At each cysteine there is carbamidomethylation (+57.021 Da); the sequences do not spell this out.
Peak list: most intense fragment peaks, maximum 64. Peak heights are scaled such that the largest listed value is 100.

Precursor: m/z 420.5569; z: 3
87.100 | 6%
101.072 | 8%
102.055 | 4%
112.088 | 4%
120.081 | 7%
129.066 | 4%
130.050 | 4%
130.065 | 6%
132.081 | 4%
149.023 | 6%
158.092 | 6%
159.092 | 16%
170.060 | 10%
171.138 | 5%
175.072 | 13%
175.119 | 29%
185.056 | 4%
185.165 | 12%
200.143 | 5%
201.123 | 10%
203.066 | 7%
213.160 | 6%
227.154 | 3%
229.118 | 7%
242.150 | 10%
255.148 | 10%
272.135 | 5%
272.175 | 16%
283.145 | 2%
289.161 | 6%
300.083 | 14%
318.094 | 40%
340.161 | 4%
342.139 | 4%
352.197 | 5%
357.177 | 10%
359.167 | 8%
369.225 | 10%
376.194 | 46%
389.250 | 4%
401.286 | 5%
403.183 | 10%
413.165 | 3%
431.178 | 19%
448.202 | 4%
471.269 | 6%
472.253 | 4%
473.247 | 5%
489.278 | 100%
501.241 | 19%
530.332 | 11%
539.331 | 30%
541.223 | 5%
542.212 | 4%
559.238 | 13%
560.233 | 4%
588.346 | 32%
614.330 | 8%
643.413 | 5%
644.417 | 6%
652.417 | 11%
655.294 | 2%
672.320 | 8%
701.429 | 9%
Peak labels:
immonium Q	101.072
immonium R-NH3	112.088
y1-NH3	158.092
a2	175.072
y1	175.119
b2-H2O	185.056
internal-IV-CO	185.165
internal-IS	201.123
b2	203.066
internal-IV	213.160
internal-DL	229.118
internal-LQ	242.150
y2-NH3	272.135
y2	289.161
b3-H2O	300.083
b3	318.094
internal-DLQ	357.177
y3-NH3	359.167
y3	376.194
a4	403.183
b4-H2O	413.165
b4	431.178
y4-H2O	471.269
y4-NH3	472.253
y4	489.278
b5-H2O	541.223
b5-NH3	542.212
b5	559.238
y5	588.346
b6-NH3	655.294
b6	672.320
y6	701.429
ID: DSDLQIVISNR
Posterior probability: 99%
Could also be: none found
Mods: none; Molecular formula: C52H90N16O20; Error: -2.3 ppm; Share of listed intensity explained: 65%; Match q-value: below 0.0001; Protein match: OAA-family lectin sugar binding domain-containing protein (FRAAL1395, Q0RQW9); Residues: 20-30; Protein's organism: Frankia alni; Order not fixed by the main ion series: D1-S2
Probable co-eluting peptide: RTNELIELLR [z=3] - y3 401.286, b4 501.241, y4 530.332, b5 614.330, y5 643.413

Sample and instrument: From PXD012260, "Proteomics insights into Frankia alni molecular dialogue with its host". Organism(s): Frankia alni ACN14a. Sample conditions: strain: ACN14a. Proteolytic enzyme: trypsin. What were the spectra measured on? Q Exactive.